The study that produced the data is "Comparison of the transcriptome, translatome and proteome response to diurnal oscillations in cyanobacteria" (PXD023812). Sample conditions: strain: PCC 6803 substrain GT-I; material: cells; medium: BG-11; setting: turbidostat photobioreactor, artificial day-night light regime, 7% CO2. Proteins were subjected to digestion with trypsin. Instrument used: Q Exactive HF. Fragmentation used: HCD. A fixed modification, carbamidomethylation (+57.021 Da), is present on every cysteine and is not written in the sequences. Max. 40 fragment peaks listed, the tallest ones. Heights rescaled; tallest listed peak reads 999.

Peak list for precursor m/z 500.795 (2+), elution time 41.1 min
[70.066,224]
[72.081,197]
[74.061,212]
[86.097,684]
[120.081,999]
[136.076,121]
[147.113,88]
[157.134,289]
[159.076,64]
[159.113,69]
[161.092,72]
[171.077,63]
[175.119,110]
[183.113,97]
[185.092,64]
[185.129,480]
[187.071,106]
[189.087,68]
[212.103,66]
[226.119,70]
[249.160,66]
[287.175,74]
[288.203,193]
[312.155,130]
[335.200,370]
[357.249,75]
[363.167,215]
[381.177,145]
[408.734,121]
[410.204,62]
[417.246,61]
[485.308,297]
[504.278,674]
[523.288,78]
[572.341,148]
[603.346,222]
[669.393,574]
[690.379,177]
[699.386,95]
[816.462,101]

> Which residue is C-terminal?
Residue: lysine (K).

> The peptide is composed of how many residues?
Residue count: 9.

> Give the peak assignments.
m/z 147.11: y1
m/z 485.31: y4
m/z 572.34: y5
m/z 669.39: y6
m/z 335.20: y6^2+
m/z 816.46: y7
m/z 408.73: y7^2+
m/z 185.13: b2
m/z 157.13: a2
m/z 185.09: int. PS
m/z 226.12: int. PQ
m/z 410.20: int. PSPQ
m/z 523.29: int. PSPQI
m/z 70.07: immonium P
m/z 86.10: immonium L/I
m/z 120.08: immonium F

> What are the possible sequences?
LAFPSPQIK
Match probability: 99%

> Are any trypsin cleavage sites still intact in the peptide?
None.

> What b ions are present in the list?
b2.